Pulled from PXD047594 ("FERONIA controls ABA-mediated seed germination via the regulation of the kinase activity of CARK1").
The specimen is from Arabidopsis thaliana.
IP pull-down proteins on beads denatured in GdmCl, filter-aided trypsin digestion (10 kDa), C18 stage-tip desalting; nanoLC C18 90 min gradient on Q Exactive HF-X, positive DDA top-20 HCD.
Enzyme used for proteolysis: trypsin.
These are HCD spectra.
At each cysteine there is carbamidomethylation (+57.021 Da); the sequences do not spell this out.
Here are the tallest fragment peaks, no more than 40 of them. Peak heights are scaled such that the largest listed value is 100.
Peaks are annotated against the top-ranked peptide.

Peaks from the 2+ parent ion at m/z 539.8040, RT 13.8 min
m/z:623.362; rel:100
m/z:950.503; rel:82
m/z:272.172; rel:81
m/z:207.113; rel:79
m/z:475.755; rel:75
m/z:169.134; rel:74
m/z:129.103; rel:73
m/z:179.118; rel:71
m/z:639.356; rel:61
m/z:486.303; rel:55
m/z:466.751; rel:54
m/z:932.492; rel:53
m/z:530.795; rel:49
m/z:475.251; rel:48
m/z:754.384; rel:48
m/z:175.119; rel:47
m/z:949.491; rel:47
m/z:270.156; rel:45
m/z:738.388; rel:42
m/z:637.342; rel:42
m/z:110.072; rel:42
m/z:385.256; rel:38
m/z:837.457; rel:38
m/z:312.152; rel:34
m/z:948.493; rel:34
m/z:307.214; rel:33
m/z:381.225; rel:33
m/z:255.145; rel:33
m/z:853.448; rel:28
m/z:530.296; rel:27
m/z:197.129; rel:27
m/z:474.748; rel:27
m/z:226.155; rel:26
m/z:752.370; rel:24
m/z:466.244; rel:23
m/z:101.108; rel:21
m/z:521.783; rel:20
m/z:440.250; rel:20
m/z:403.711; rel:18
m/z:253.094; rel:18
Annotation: none made
Possible peptides: none found